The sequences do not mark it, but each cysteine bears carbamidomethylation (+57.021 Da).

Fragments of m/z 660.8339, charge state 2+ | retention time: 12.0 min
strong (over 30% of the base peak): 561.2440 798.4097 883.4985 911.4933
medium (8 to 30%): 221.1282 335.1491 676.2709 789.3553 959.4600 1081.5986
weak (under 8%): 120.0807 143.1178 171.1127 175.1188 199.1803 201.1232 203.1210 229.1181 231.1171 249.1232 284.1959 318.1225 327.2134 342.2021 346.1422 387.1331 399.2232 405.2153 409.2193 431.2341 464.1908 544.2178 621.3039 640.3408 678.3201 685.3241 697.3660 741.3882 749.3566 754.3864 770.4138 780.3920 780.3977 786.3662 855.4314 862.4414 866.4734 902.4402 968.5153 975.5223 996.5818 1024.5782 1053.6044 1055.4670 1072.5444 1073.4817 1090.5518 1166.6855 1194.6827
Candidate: MVDILAGPDAYR 90%
Formula: C58H93N15O18S
Precursor error: -0.9 ppm
Explained intensity: 9%
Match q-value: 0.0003
Observed mass: 1319.653 Da
Residues whose order the peaks leave open: M1-V2, P8-D9, A10-Y11
Peak identities: y1+ 175.1188 | a2+ 203.1210 | b2+ 231.1171 | b3+ 346.1422 | y3+ 409.2193 | y5+ 621.3039 | y6+ 678.3201 | y7+ 749.3566 | y8+ 862.4414 | y9+ 975.5223 | y10-H2O+ 1072.5444 | y10+ 1090.5518

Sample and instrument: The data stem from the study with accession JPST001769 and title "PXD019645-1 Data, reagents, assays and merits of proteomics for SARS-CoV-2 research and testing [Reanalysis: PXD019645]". Cell line proteomes, likely fractionated for deep coverage and in part stable isotope labelled; LC-MS/MS on Orbitrap Fusion Lumos; reprocessed with MaxQuant. Enzymatic digestion was performed using trypsin. Instrument for these spectra: Orbitrap Fusion Lumos.